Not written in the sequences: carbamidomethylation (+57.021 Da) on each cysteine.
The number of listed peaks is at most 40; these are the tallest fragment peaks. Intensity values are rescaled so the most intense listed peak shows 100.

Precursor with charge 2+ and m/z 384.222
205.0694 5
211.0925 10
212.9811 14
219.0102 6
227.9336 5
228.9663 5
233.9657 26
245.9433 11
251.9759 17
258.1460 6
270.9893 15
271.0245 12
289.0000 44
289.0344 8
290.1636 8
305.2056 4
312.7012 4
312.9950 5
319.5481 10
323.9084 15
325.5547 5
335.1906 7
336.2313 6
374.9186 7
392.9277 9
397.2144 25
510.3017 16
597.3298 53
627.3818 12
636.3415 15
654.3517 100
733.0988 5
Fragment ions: 397.2144 (y3+ +SER(+6)) | 510.3017 (y4+ +L) | 597.3298 (y5+ +S) | 654.3517 (y6+ +G) | 258.1460 (b3+ +LGS) | 290.1636 (y5-H2O++) | 636.3415 (y6-H2O+)
Possible identities:
* LGSLSER(+6), 0.99
Modifications: a heavy SILAC label on R7 | Molecular formula: C25[13C]6H56N10O12 | Intensity explained: 45% | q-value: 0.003 | Order not shown by the fragments: S5-R7

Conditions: Organism(s): Homo sapiens. Recorded for this sample: strain: Jurkat (CD22BBz CAR clone) co-incubated with NALM6; material: cells; time: 15 min co-incubation; extract: phosphopeptides (TiO2 and Fe-NTA enrichment); fraction: high pH fraction 6. Proteins were proteolysed with trypsin. MS instrument: Q Exactive HF-X | fragmentation: HCD.